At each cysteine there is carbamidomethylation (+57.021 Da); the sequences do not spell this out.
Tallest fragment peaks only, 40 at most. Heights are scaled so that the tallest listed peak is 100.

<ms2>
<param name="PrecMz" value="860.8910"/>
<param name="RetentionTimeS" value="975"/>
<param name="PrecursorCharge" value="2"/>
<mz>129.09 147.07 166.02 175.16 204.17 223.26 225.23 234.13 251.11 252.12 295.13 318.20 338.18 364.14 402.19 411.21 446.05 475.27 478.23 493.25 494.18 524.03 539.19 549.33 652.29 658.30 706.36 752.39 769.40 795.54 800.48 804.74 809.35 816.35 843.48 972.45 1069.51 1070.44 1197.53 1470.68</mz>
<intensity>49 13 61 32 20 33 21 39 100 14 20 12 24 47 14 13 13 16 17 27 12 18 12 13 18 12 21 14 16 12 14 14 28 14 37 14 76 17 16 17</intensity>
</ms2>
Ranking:
- IHSGEKPYGCVECGK: 0.99
Modified residues: only the fixed ones
Molecular formula: C72H113N21O24S2
Calculated monoisotopic mass: 1719.7709 Da
Backbone bonds with an ion: 11 of 14
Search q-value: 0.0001
Source protein: Zinc finger protein 24 (ZNF24, P17028)
Location: 272-286
Precursor neutral mass: 1719.767 Da
Stretches of unproven order: I1-H2, G4-E5, C10-V11
Assigned peaks: y1-H2O 129.09, y1 147.07, y2 204.17, a2 223.26, b2 251.11, b3 338.18, y3 364.14, y4-H2O 475.27, y4 493.25, y4 iso1 494.18, b6 652.29, y6 752.39, y14-H2O++ 795.54, y7 809.35, y8 972.45, y9 1069.51, y9 iso1 1070.44, y10 1197.53, y13 1470.68

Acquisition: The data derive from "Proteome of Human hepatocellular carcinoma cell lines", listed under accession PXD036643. Sample: Homo sapiens. Cells lysed in T-PER with sonication, FASP trypsin digestion, high-pH reversed-phase tip fractionation into six fractions; nanoLC C18 80-min gradient on Orbitrap Fusion Lumos, DDA with HCD and ion-trap MS2. The sample: run type: fraction series; strain: HCCLM3; material: cultured cells; health: hepatocellular carcinoma; medium: DMEM with 10% fetal bovine serum; extract: whole-cell lysate tryptic peptides, high-pH reversed-phase fractionated; fraction: 3. Proteins were subjected to digestion with trypsin. Fragmentation | HCD. Expect fragment mass errors of up to 0.5 m/z.